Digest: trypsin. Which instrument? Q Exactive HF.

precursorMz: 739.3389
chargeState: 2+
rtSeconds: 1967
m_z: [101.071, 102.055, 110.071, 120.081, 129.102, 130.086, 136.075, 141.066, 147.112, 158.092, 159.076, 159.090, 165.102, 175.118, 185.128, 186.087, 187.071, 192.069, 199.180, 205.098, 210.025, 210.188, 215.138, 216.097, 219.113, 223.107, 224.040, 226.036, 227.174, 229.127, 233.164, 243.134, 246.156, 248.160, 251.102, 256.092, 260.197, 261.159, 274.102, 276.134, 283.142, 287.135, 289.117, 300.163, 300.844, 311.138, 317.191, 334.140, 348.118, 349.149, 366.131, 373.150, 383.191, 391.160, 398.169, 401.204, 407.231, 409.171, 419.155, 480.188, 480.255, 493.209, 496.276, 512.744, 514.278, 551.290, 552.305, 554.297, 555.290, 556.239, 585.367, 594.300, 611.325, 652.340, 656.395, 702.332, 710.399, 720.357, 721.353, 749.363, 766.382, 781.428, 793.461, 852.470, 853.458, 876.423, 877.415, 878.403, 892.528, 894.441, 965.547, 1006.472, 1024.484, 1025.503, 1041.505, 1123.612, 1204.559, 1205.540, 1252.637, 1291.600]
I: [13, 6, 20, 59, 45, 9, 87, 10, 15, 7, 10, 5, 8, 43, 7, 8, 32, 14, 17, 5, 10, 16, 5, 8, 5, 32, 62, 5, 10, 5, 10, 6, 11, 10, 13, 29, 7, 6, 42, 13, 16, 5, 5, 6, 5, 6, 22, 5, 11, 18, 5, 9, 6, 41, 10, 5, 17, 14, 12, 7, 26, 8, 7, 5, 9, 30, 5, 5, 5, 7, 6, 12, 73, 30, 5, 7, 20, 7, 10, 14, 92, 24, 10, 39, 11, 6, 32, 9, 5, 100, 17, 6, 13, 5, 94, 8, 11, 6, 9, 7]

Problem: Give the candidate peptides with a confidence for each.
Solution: ADSYFQNTAYAAR
Probability correct: 0.99

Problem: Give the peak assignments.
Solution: 101.071: imm Q; 120.081: imm F; 136.075: imm Y; 158.092: y(1)-NH3; 159.076: a(2); 175.118: y(1); 187.071: b(2); 216.097: int(NT); 223.107: int(SY-CO); 229.127: y(2)-NH3; 246.156: y(2); 251.102: int(SY); 256.092: b(3)-H2O; 274.102: b(3); 276.134: int(FQ); 283.142: int(YF-CO); 287.135: int(NTA); 300.163: y(3)-NH3; 311.138: int(YF); 317.191: y(3); 348.118: int(DSY-H2O); 366.131: int(DSY); 398.169: int(SYF); 419.155: b(4)-H2O; 480.255: y(4); 512.744: y(9)-NH3²⁺; 551.290: y(5); 652.340: y(6); 749.363: y(7)-NH3; 766.382: y(7); 876.423: y(8)-H2O; 877.415: y(8)-NH3; 894.441: y(8); 1024.484: y(9)-NH3; 1041.505: y(9); 1204.559: y(10); 1291.600: y(11)

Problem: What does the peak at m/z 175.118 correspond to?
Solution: The signal at m/z 175.118 is annotated y(1): the last residue (R), charge 1+.

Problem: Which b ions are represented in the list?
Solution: b2 and b3.